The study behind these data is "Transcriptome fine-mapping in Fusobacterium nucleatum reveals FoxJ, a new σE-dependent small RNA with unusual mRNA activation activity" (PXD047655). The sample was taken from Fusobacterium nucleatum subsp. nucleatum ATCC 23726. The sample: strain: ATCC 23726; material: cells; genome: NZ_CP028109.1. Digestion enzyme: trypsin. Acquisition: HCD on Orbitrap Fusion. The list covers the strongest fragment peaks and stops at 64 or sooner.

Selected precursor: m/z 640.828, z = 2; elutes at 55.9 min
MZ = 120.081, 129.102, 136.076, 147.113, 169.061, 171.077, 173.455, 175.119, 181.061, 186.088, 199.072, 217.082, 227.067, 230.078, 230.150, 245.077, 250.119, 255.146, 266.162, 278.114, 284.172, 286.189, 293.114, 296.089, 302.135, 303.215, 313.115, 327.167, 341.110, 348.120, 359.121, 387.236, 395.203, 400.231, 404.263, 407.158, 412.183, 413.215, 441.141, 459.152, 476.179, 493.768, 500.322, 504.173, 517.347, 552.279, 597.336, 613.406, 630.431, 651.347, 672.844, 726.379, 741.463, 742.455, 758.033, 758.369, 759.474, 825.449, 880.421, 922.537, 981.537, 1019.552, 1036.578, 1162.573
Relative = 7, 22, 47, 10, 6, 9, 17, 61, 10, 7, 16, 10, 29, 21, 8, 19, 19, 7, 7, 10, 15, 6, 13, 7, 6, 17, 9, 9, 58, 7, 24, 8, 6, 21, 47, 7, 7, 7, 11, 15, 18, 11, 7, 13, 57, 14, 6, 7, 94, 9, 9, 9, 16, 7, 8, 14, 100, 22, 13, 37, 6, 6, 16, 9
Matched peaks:
ion	m/z
y1	175.119
y2	303.215
y3	404.263
y4	517.347
y5	630.431
y6	759.474
y7	922.537
y8	1036.578
b2	245.077
b3	359.121
y2-NH3	286.189
y3-NH3	387.236
y4-NH3	500.322
y5-NH3	613.406
y6-H2O	741.463
y6-NH3	742.455
y8-NH3	1019.552
b2-H2O	227.067
b3-H2O	341.110
b4-H2O	504.173
a2	217.082
internal-DN	230.078
internal-TK	230.150
internal-NY-CO	250.119
internal-NY	278.114
internal-YE	293.114
internal-NYE	407.158
imm Y	136.076
Assignment: EDNYELLTKR (0.99)
Molecular formula: C55H89N15O20 | Explained intensity: 66% | Bonds covered: 8 of 9 | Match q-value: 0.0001 | Taxon: Fusobacterium nucleatum | Observed mass: 1279.641 Da
Likely co-fragmented peptide: ANDGVVEAIEHK, 2+, precursor 641.33. Ions: y1 147.113, b2 186.088, y2 284.172, y3 413.215, y5 597.336, y6 726.379, y7 825.449, y9 981.537